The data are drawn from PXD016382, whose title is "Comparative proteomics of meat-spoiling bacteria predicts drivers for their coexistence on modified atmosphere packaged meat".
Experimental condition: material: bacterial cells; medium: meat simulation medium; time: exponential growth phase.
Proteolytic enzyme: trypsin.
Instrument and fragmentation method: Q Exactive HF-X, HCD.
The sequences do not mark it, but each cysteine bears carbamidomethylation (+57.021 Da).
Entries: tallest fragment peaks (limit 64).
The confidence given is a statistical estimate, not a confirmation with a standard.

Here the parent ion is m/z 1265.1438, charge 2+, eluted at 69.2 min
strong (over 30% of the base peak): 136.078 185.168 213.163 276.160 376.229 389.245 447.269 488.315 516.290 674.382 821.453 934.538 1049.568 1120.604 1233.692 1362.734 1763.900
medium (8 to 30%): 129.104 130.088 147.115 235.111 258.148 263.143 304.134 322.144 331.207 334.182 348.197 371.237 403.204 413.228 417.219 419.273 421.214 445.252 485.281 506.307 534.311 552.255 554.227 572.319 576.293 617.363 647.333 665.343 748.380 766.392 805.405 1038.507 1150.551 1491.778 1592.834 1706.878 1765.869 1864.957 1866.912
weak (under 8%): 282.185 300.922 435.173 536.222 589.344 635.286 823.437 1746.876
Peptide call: IVYASMTGNTEEIADLFGEVLEK
Posterior probability: 0.99
Modifications: none
Formula: C112H177N25O39S
Monoisotopic mass: 2528.2356 Da
Backbone bonds with an ion: 20 of 22
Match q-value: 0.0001
Protein: Flavodoxin (ykuP, A0A1D2K8N1)
Assignments: 674.382: y(6), 213.163: b(2), 1120.604: y(10), 376.229: b(3), 389.245: y(3), 821.453: y(7), 488.315: y(4), 136.078: imm Y, 1049.568: y(9), 934.538: y(8), 185.168: a(2), 1233.692: y(11), 516.290: b(5)-H2O, 1763.900: y(16), 447.269: b(4), 276.160: y(2), 1362.734: y(12), 322.144: internal-YAS, 1491.778: y(13), 647.333: b(6)-H2O, 147.115: y(1), 1864.957: y(17), 258.148: y(2)-H2O, 1592.834: y(14), 304.134: internal-YAS-H2O, 235.111: internal-YA, 748.380: b(7)-H2O, 665.343: b(6), 766.392: b(7), 617.363: y(5), 334.182: internal-VYA, 1150.551: y(21)-NH3²⁺, 1706.878: y(15), 419.273: a(4), 263.143: internal-VY, 129.104: y(1)-H2O, 1038.507: b(10), 371.237: y(3)-H2O, 805.405: b(8)-H2O, 421.214: internal-VYAS, 130.088: y(1)-NH3, 1746.876: y(16)-NH3